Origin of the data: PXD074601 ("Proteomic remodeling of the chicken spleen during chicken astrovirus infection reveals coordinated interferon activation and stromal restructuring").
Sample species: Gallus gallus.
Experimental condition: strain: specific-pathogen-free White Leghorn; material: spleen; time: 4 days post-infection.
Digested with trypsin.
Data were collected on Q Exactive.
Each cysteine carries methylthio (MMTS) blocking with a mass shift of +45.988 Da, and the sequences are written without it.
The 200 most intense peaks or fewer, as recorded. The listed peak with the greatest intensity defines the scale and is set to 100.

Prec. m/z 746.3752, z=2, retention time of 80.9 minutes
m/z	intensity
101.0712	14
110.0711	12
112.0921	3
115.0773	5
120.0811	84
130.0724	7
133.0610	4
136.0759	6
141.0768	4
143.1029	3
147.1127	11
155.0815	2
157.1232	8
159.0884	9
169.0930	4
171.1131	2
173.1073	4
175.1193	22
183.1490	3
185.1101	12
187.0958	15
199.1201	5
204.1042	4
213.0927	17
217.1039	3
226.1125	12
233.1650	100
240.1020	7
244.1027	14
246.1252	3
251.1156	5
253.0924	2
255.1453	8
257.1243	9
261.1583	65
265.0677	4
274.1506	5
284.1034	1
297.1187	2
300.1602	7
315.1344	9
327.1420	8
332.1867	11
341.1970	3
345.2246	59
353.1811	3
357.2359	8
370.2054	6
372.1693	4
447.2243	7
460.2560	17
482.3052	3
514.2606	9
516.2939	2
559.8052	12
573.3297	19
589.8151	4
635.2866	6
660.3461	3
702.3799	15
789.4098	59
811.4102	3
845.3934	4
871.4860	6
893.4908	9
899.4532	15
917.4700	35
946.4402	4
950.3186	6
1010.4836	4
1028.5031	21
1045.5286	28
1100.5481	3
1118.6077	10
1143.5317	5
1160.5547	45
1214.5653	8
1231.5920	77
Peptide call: FLADQQSEIDGLR [0.99]
Modifications: none | Theoretical neutral mass: 1490.7365 Da | Precursor error: -0.5 ppm | Backbone bonds with an ion: 9 of 12 | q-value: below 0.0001 | Order not fixed by the main ion series: F1-L2, E8-I9, G11-L12
Ion assignments:
y1	175.1193
y3	345.2246
y4	460.2560
y6	702.3799
y7	789.4098
y8	917.4700
y9	1045.5286
y10	1160.5547
y11	1231.5920
b2	261.1583
b4	447.2243
y8-18	899.4532
y9-17	1028.5031
y9-18^2+	514.2606
y10-17	1143.5317
y11-17	1214.5653
a2	233.1650
int. GL	171.1131
int. QQ	257.1243
imm. Q	101.0712
imm. F	120.0811